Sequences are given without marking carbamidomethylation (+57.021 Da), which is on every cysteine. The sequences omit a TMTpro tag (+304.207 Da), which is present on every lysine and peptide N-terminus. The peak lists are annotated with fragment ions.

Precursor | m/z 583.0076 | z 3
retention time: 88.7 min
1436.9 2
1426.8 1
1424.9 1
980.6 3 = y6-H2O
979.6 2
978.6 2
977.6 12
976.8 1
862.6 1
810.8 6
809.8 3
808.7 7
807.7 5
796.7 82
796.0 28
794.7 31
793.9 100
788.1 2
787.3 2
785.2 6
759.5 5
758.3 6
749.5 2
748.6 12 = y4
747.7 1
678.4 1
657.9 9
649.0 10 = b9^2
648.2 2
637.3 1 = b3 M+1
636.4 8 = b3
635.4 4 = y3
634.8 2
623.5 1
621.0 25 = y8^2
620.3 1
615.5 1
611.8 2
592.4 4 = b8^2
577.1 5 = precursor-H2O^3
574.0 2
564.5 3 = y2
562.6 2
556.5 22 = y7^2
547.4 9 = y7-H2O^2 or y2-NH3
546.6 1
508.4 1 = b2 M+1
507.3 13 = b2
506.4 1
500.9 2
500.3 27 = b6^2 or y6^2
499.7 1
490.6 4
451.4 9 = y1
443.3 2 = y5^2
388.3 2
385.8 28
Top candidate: SDELLDIALK with a sodium ion in place of a proton (+21.982 Da); the site is not settled
Assignment confidence: highly likely, 90%
Observed mass: 1746.001 Da

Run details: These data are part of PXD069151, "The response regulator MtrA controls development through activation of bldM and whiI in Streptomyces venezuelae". Source species: Streptomyces venezuelae. Recorded for this sample: strain: NRRL B-65442; material: mycelium from agar colonies; time: 5 days; mixed channels: wild type and mtrA deletion, each on MYM agar and R2YE agar; genome: NZ_CP018074.1. Protease for the digest: trypsin. Note that the data were acquired on Orbitrap Eclipse with CID fragmentation. The fragment scans are low resolution (about ±0.5 m/z).